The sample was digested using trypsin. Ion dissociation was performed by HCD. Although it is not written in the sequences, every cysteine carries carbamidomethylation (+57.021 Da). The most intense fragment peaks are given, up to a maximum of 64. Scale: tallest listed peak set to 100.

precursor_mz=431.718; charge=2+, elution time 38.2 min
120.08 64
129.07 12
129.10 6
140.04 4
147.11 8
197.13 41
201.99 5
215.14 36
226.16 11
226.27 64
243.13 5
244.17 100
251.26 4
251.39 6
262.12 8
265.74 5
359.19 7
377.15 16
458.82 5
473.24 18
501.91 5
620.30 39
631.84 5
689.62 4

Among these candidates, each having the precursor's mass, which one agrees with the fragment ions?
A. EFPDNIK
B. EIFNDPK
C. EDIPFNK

(B)
The matched b and y ions number 1 for A, 6 for B and 1 for C.

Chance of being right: 0.99
Peak assignments: y1 (147.11), y2 (244.17), y3 (359.19), y4 (473.24), y5 (620.30), b2 (243.13), y1-H2O (129.10), y2-H2O (226.16), a2 (215.14), int FN (262.12), int FND (377.15), imm. F (120.08)